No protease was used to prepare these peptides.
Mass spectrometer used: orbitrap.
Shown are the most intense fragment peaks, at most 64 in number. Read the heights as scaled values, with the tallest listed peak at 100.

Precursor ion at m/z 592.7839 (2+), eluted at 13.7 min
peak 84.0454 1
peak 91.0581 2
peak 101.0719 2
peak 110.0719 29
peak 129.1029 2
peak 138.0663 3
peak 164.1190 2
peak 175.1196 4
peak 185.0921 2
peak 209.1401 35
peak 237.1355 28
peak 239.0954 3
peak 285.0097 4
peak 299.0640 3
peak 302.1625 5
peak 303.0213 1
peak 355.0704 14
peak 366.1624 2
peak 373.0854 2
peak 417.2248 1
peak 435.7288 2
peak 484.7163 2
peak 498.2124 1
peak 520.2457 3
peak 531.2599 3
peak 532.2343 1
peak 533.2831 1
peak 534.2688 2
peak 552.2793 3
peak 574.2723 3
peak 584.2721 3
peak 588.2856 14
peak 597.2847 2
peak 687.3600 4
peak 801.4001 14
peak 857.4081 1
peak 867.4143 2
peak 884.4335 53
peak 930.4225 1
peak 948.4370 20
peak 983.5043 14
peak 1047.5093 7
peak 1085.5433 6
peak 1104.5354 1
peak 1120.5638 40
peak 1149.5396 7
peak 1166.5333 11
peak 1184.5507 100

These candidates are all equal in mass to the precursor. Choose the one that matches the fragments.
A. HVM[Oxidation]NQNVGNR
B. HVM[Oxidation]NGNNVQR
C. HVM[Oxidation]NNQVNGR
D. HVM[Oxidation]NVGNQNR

Option D: HVM[Oxidation]NVGNQNR. The number of matched b and y ions is 7 for A, 7 for B, 7 for C and 11 for D.

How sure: secure, 99%
Fragment annotation:
84.0454,immonium Q-NH3
101.0719,immonium Q
110.0719,immonium H
175.1196,y1
209.1401,a2
237.1355,b2
366.1624,b3-H2O
417.2248,y3
498.2124,b4
531.2599,y4
533.2831,b5-CH4SO
584.2721,precursor-NH3 2+
588.2856,y5
597.2847,b5
687.3600,y6
801.4001,y7
884.4335,y8-CH4SO
948.4370,y8
983.5043,y9-CH4SO
1047.5093,y9